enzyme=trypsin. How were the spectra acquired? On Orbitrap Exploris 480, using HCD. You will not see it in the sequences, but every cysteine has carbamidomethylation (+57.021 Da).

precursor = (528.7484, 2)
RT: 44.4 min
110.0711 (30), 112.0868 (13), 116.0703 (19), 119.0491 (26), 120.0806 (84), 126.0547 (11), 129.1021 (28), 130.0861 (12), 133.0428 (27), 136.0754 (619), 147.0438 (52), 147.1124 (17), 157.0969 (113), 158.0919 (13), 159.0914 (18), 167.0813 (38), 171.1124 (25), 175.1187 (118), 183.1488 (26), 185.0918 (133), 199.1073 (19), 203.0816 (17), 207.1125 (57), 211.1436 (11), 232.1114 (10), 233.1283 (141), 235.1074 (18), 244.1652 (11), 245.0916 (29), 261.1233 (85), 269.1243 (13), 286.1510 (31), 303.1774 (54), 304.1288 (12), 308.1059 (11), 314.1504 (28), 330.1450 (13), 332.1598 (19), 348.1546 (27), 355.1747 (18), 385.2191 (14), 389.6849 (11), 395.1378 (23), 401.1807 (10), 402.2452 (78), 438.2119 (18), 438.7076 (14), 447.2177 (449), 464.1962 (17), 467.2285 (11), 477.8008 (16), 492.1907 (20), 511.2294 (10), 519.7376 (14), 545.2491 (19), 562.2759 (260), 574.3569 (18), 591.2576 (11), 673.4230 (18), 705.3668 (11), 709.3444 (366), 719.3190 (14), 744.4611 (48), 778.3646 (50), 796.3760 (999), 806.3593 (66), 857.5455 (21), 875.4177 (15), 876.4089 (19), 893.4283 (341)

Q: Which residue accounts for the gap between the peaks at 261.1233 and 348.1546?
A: gap=87.0313; residue=serine (S); residue mass=87.0320

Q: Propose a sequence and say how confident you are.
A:
1. YPSFCVQR, 0.99

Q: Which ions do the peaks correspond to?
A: imm. R-NH3 = 112.0868; imm. F = 120.0806; imm. C(cam) = 133.0428; imm. Y = 136.0754; int. PS-CO = 157.0969; y1-NH3 = 158.0919; int. PS-H2O = 167.0813; y1 = 175.1187; int. PS = 185.0918; int. SF-CO = 207.1125; a2 = 233.1283; int. SF = 235.1074; b2 = 261.1233; y2-NH3 = 286.1510; y2 = 303.1774; int. FC = 308.1059; int. PSF-H2O = 314.1504; b3-H2O = 330.1450; int. PSF = 332.1598; b3 = 348.1546; y5++ = 355.1747; y3-NH3 = 385.2191; y6-H2O++ = 389.6849; int. SFC = 395.1378; y3 = 402.2452; y7-H2O++ = 438.2119; y7-NH3++ = 438.7076; y7++ = 447.2177; int. PSFC = 492.1907; y4-NH3 = 545.2491; y4 = 562.2759; int. PSFCV = 591.2576; y5 = 709.3444; int. PSFCVQ = 719.3190; y6-H2O = 778.3646; y6 = 796.3760; y7-H2O = 875.4177; y7-NH3 = 876.4089; y7 = 893.4283

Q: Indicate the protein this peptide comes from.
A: Defensin-like protein 4 (P80301, Brassica napus), residues 22 to 29 (not unique: other genes encoding it, 4).

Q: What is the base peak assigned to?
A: Identity of m/z 796.3760: y6 - the last 6 residues (SFCVQR), charge 1+.

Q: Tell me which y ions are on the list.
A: y1, y2, y3, y4, y5, y6 and y7.